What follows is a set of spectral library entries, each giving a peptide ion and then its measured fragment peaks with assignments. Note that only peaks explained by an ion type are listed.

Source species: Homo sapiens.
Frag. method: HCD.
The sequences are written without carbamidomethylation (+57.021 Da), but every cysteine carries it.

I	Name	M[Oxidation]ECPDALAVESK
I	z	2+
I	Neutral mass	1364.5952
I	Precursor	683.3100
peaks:
929.496 <100> (y_9)
437.115 <62> (b_3)
277.086 <49> (b_2)
234.145 <44> (y_2)
249.091 <41> (a_2)
129.103 <39> (y_1-18)
147.113 <33> (y_1)
373.119 <33> (b_3-64)
133.043 <32> (immonium C(cam))
1089.529 <28> (y_10)
363.189 <23> (y_3)
533.294 <22> (y_5)
259.075 <14> (b_2-18)
130.087 <13> (y_1-17)
213.089 <12> (b_2-64)
462.255 <11> (y_4)
468.245 <11> (internal PDALA)
646.378 <10> (y_6)
832.436 <10> (y_8)
345.178 <7> (y_3-18)
284.124 <7> (internal PDA)
217.084 <6> (internal ES)
171.114 <5> (internal AV)
Posterior probability: 0.99

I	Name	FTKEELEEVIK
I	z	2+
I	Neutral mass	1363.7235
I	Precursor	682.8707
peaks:
129.103 <100> (y_1-18)
558.813 <92> (y_9^2+)
988.520 <83> (y_8)
147.113 <44> (y_1)
609.335 <40> (y_10^2+)
859.484 <38> (y_7)
1116.616 <35> (y_9)
120.081 <33> (immonium F)
260.198 <33> (y_2)
221.129 <29> (a_2)
730.440 <23> (y_6)
130.087 <22> (y_1-17)
230.150 <20> (internal TK)
674.371 <20> (parent-18^2+ isotope)
506.260 <20> (b_4)
673.868 <20> (parent-18^2+)
1006.472 <17> (b_8)
249.124 <16> (b_2)
359.266 <15> (y_3)
488.310 <14> (y_4)
970.514 <14> (y_8-18)
1105.542 <14> (b_9)
1218.638 <11> (b_10)
550.297 <10> (y_9-17^2+)
503.740 <10> (b_8^2+)
488.254 <7> (b_4-18)
372.177 <5> (internal EEL)
841.466 <5> (y_7-18)
Posterior probability: 0.99

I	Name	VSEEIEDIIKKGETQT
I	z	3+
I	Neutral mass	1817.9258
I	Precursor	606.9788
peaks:
860.428 <100> (y_15^2+)
159.111 <60> (a_2)
346.122 <60> (internal SEE)
187.106 <47> (b_2)
816.914 <41> (y_14^2+)
217.080 <37> (internal SE)
752.388 <34> (y_13^2+)
904.509 <34> (y_8)
259.090 <31> (internal EE)
851.424 <29> (y_15-18^2+)
791.426 <27> (y_7)
687.874 <26> (y_12^2+)
189.086 <24> (internal SE-28)
102.054 <24> (y_1-18)
631.329 <23> (y_11^2+)
459.204 <20> (internal SEEI)
1132.614 <20> (y_10)
500.291 <19> (y_9-18^2+)
215.137 <18> (internal EI-28)
743.398 <18> (y_13-18^2+)
230.112 <17> (y_2-18)
358.160 <15> (internal IED)
231.096 <14> (y_2-17)
328.113 <14> (internal SEE-18)
169.096 <14> (b_2-18)
663.342 <14> (y_6)
622.334 <12> (y_11-18^2+)
243.133 <12> (internal EI)
298.138 <11> (b_3-18)
349.173 <11> (y_3)
120.064 <11> (y_1)
679.373 <10> (y_12-17^2+)
248.122 <10> (y_2)
999.592 <9> (y_9-18)
Posterior probability: 0.99

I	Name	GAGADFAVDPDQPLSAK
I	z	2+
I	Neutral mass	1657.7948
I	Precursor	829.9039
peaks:
855.457 <100> (y_8)
970.479 <67> (y_9)
515.320 <53> (y_5)
1069.551 <42> (y_10)
1140.592 <32> (y_11)
372.152 <21> (b_5)
354.140 <21> (b_5-18)
305.182 <18> (y_3)
626.355 <18> (y_6-17)
244.094 <17> (internal DQ)
519.219 <17> (b_6)
186.088 <16> (b_3)
1287.658 <15> (y_12)
643.378 <15> (y_6)
129.066 <14> (b_2)
590.259 <14> (b_7)
689.320 <13> (b_8)
229.129 <12> (a_4)
572.250 <11> (b_7-18)
334.139 <7> (internal ADF)
501.210 <7> (b_6-18)
218.150 <6> (y_2)
341.146 <6> (internal PDQ)
120.081 <6> (immonium F)
257.124 <6> (b_4)
315.130 <5> (internal AGAD)
491.227 <5> (a_6)
263.102 <4> (internal DF)
235.108 <4> (internal DF-28)
219.113 <3> (internal FA)
Posterior probability: 0.99

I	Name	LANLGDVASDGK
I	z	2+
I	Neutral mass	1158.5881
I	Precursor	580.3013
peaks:
129.102 <100> (y_1-18)
157.134 <61> (a_2)
204.134 <61> (y_2)
147.113 <60> (y_1)
748.345 <58> (y_8)
185.128 <50> (b_2)
130.086 <48> (y_1-17)
299.171 <45> (b_3)
406.193 <40> (y_4)
477.230 <36> (y_5)
576.299 <30> (y_6)
186.123 <23> (y_2-18)
319.161 <20> (y_3)
187.107 <15> (y_2-17)
272.123 <15> (internal GDV)
691.326 <13> (y_7)
861.433 <12> (y_9)
343.164 <12> (internal GDVA)
258.144 <11> (internal VAS)
Posterior probability: 0.99

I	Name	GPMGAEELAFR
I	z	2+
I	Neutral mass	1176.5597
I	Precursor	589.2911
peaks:
892.458 <100> (y_8)
155.082 <52> (b_2)
1023.499 <46> (y_9)
127.087 <34> (a_2)
764.401 <32> (y_6)
835.438 <22> (y_7)
635.357 <15> (y_5)
560.779 <9> (y_10^2+)
506.311 <9> (y_4)
175.120 <9> (y_1)
393.226 <8> (y_3)
286.124 <7> (b_3)
268.113 <7> (b_3-18)
343.145 <6> (b_4)
120.082 <4> (immonium F)
414.184 <2> (b_5)
580.783 <2> (parent-17^2+)
258.128 <2> (a_3)
322.192 <2> (y_2)
Posterior probability: 0.99